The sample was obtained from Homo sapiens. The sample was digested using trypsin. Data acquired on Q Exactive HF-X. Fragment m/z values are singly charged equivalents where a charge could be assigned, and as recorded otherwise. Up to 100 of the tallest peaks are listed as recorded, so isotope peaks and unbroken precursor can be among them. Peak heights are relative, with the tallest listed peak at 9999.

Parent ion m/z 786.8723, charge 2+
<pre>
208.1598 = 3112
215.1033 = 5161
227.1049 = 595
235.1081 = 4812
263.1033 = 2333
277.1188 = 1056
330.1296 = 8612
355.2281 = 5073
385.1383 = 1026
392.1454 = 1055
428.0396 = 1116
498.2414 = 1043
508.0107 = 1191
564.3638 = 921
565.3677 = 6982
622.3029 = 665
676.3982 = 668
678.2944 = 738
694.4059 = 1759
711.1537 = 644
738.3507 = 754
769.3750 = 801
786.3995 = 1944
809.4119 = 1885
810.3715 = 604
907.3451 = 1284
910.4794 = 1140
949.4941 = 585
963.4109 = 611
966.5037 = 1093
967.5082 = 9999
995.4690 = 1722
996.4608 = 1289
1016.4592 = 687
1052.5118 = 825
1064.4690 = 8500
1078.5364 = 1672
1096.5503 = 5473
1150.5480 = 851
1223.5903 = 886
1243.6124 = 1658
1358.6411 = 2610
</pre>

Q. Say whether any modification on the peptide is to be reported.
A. Yes: a SILAC label on K14.

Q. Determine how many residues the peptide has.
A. 14 amino acid residues.

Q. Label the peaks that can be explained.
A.
- 208.1598: y2 +GK(+4)
- 355.2281: y3 +F
- 565.3677: y5 +PI
- 694.4059: y6 +E
- 910.4794: y8 +TD
- 967.5082: y9 +G
- 1096.5503: y10 +E
- 1243.6124: y11 +F
- 622.3029: y11²⁺
- 1358.6411: y12 +D
- 215.1033: b2 +DV
- 330.1296: b3 +D
- 676.3982: y6-H2O
- 949.4941: y9-H2O
- 1078.5364: y10-H2O
- 227.1049: int(EP)
- 235.1081: int(DF-CO)
- 263.1033: int(DF)
- 277.1188: int(FE)
- 392.1454: int(DFE)

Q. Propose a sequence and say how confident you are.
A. DVDFEGTDEPIFGK(+4) (0.99)

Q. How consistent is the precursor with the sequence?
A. Theoretical m/z 786.8719; mass error +0.5 ppm.